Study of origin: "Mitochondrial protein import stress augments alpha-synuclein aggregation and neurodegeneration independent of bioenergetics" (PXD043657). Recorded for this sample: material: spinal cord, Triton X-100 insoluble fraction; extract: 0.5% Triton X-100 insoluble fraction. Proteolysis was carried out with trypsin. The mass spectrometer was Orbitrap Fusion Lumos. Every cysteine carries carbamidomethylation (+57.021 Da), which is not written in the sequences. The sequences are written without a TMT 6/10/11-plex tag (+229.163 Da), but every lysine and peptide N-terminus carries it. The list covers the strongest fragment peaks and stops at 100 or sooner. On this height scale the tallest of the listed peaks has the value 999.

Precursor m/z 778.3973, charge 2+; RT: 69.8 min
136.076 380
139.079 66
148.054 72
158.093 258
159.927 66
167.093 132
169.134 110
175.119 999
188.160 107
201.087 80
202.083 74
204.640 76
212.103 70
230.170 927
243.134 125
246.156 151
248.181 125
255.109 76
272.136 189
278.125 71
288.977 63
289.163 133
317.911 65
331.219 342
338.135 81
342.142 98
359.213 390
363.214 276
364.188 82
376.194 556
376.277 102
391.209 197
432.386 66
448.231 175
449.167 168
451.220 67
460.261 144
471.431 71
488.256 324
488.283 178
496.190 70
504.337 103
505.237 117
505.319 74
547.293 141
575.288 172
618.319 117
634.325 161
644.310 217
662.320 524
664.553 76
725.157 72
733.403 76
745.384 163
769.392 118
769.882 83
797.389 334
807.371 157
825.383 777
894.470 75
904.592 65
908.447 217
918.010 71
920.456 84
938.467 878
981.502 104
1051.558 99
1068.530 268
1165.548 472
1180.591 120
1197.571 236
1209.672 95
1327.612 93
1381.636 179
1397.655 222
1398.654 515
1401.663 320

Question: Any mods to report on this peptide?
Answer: None.

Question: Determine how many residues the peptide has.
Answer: A total of 11 residues.

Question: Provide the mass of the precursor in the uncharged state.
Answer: 1554.780 Da; that is (m/z − 1.00728) times 2.

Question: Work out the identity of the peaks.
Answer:
175.119  y1
289.163  y2
376.194  y3
505.237  y4
618.319  y5
894.470  y7
981.502  y8
1068.530  y9
1197.571  y10
359.213  b1
488.256  b2
575.288  b3
662.320  b4
825.383  b5
938.467  b6
1051.558  b7
1180.591  b8
158.093  y1-NH3
272.136  y2-NH3
644.310  b4-H2O
807.371  b5-H2O
920.456  b6-H2O
331.219  a1
460.261  a2
547.293  a3
634.325  a4
797.389  a5
769.392  precursor-H2O²⁺
769.882  precursor-NH3²⁺
202.083  int(SN)
243.134  int(LE)
338.135  int(SSY)
364.188  int(SYL)
451.220  int(SSYL)
136.076  Imm-Y
230.170  whole tag

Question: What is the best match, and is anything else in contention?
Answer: EESSYLLESNR
Match confidence: 0.99